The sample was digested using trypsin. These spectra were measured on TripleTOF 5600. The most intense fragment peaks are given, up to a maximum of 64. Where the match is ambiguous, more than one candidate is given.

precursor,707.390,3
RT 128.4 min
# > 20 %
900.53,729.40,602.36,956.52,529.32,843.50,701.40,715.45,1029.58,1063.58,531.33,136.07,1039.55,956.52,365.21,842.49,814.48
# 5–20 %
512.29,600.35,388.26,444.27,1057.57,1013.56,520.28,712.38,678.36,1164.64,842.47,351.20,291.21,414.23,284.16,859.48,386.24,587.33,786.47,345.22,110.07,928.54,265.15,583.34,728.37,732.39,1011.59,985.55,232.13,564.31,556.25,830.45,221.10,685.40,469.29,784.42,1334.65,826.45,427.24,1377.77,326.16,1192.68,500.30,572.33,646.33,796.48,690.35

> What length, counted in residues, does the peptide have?
The peptide has 19 residues.

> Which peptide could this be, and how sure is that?
#1 [iTRAQ4plex]-RLDAEINTYGGALASVIGR 99%

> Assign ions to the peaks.
365.21 b5++
512.29 b3-NH3
520.28 b8-H2O++
529.32 b3
531.33 y5
583.34 b4-NH3
600.35 b4
602.36 y6
701.40 a5
712.38 b5-NH3
715.45 y7
729.40 b5
786.47 y8
842.49 b6
843.50 y9
900.53 y10
928.54 a7
956.52 b7
1029.58 a8
1039.55 b8-H2O
1057.57 b8
1063.58 y11
1164.64 y12

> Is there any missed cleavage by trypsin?
The missed-cleavage count is 1, with no cut after R1.

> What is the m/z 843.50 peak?
The annotation at m/z 843.50 is y9, which stands for the last 9 residues (GALASVIGR), charge 1+.

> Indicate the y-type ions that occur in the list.
y5, y6, y7, y8, y9, y10, y11 and y12.

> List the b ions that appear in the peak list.
b3, b4, b5, b6, b7 and b8.